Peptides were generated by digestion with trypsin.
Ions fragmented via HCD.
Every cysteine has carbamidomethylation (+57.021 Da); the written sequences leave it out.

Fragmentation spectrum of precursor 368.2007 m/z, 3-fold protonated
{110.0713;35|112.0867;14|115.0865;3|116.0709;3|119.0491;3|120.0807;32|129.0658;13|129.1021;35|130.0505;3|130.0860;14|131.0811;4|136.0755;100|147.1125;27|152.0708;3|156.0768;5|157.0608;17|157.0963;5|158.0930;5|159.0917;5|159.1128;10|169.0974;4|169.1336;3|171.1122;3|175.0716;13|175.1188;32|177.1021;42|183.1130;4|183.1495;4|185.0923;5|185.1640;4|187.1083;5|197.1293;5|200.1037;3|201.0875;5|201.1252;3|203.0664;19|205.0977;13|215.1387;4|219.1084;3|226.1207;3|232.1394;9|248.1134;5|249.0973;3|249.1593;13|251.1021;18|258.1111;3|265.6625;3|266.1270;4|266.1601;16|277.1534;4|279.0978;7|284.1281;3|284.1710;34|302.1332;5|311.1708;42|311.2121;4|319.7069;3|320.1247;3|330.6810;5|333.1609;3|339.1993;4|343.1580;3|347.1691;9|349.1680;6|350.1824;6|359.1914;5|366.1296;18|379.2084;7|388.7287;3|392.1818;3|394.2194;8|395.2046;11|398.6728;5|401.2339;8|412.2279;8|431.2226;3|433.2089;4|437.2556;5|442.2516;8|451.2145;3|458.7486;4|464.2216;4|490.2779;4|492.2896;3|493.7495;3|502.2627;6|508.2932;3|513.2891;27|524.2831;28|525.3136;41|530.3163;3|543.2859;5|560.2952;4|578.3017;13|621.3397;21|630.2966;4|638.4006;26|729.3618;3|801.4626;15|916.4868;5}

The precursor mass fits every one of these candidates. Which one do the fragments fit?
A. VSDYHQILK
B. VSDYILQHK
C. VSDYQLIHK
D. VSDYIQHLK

It is B, VSDYILQHK. b and y ions matched: 10 for A, 13 for B, 11 for C and 11 for D.

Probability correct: 0.99
What each peak is: 110.0713 immonium H | 129.1021 y1-H2O | 130.0860 y1-NH3 | 136.0755 immonium Y | 147.1125 y1 | 159.1128 a2 | 169.0974 b2-H2O | 187.1083 b2 | 266.1601 y2-H2O | 284.1281 b3-H2O | 284.1710 y2 | 302.1332 b3 | 319.7069 y5++ | 366.1296 internal SDY | 379.2084 internal LQH | 392.1818 internal DYI | 394.2194 y3-H2O | 395.2046 y3-NH3 | 401.2339 y6++ | 412.2279 y3 | 458.7486 y7++ | 492.2896 internal ILQH | 493.7495 y8-NH3++ | 502.2627 y8++ | 508.2932 y4-NH3 | 525.3136 y4 | 638.4006 y5 | 801.4626 y6 | 916.4868 y7